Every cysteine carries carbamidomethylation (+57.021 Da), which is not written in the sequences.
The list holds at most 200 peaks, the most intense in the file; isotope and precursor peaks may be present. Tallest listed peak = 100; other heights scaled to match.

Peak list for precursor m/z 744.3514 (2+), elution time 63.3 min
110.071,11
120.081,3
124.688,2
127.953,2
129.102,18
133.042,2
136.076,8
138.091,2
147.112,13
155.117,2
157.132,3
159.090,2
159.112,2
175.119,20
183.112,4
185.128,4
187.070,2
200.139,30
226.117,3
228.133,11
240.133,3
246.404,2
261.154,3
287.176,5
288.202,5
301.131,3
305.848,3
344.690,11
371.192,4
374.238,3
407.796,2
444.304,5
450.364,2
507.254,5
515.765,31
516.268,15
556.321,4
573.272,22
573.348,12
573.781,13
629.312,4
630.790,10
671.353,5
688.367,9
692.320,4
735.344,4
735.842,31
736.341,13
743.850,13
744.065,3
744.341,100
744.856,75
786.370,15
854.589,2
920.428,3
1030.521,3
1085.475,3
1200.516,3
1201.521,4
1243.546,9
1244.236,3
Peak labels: 175.119 is y1 +R, 288.202 is y2 +L, 444.304 is y3 +R, 573.348 is y4 +E, 688.367 is y5 +D, 1030.521 is y8 +NID, 515.765 is y8^2, 573.272 is y9^2 +D, 630.790 is y10^2 +D, 228.133 is b2 +NL, 1200.516 is b10, 556.321 is y4-NH3, 671.353 is y5-NH3, 786.370 is y6-NH3, 507.254 is y8-NH3^2, 1243.546 is y10-NH3, 200.139 is a2, 735.344 is prec-H2O^2, 735.842 is prec-NH3^2, 516.268 is y8^2 13C, 736.341 is prec-NH3^2 13C, 1201.521 is b10 13C
Proposed peptides:
* NLDDNIDDERLR [strong, 90%]
Modified residues: none
Calculated mass: 1486.7012 Da
Error: -8.7 ppm
Explained intensity: 43%
Bonds covered: 8 of 11
Precursor neutral mass: 1486.688 Da
Residues the ladder does not order: N1-L2, N5-D7

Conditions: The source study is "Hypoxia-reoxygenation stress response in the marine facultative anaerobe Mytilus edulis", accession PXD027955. This one is from Mytilus edulis. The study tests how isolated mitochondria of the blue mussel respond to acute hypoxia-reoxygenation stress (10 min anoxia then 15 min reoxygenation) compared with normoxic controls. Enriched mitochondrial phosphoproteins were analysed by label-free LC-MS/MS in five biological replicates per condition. Sample conditions: material: digestive gland mitochondria; extract: phosphoprotein enrichment; treatment: hypoxia-reoxygenation (10 min anoxia, 15 min reoxygenation). Peptides were produced with trypsin as the protease. The experiment used Q Exactive as its mass spectrometer.